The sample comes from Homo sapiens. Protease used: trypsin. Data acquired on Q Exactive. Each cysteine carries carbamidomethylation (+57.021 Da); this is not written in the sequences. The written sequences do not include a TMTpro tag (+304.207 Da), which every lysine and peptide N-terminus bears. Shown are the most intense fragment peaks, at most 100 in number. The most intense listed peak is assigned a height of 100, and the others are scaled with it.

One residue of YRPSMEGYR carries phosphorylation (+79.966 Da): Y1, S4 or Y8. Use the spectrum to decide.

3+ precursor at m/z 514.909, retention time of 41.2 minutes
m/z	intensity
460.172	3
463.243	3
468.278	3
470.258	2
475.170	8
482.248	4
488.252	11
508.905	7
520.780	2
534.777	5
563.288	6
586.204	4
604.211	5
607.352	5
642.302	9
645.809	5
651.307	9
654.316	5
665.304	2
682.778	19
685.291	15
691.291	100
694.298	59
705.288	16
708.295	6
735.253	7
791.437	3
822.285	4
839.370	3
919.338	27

Y8 is the modified position, so the peptide reads YRPSMEGY[+79.9663]R. y3 at 475.170, b7^2 at 563.288 and y5 at 735.253 will fit Y8 but will not fit S4. Ion evidence (y3 at 475.170, y5 at 735.253 and y7 at 919.338) fits Y8, not Y1.

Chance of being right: 0.99
Fragment annotation:
mz,ion
475.170,y3
604.211,y4
735.253,y5
822.285,y6
919.338,y7
460.172,y7^2
468.278,b1
470.258,b5^2
534.777,b6^2
563.288,b7^2
586.204,y4-H2O
607.352,b2-NH3
791.437,b4-NH3
482.248,prec-H3PO4^3
508.905,prec-H2O^3